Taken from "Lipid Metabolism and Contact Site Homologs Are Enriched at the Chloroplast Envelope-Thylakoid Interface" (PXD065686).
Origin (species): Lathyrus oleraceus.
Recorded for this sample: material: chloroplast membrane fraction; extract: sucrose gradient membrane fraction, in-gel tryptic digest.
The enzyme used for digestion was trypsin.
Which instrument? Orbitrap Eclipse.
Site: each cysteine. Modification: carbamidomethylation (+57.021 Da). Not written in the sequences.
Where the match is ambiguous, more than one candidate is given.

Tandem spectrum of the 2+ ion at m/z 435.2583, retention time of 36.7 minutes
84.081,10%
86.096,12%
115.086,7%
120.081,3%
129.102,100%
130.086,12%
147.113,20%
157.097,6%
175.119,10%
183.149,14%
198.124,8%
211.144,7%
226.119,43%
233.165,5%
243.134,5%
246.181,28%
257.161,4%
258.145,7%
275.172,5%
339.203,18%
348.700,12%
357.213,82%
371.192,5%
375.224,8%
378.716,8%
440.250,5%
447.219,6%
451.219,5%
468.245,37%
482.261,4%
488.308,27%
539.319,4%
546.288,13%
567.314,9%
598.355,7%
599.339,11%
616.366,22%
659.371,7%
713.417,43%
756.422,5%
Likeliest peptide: LPIVGDQK - 98%
Modified residues: none
Share of listed intensity explained: 36%
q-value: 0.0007
Fragment assignments: imm K-NH3 = 84.081 | imm L/I = 86.096 | y1-H2O = 129.102 | y1-NH3 = 130.086 | y1 = 147.113 | a2 = 183.149 | b2 = 211.144 | y2-H2O = 257.161 | y2-NH3 = 258.145 | y2 = 275.172 | y7^2+ = 378.716 | y4 = 447.219 | y5 = 546.288 | y6 = 659.371 | y7 = 756.422
Likely also present: GVPQIEVK, 2+, precursor 435.26. Ions: b2 = 157.097 | y2 = 246.181 | y3 = 375.224 | y4 = 488.308 | y5 = 616.366 | y6 = 713.417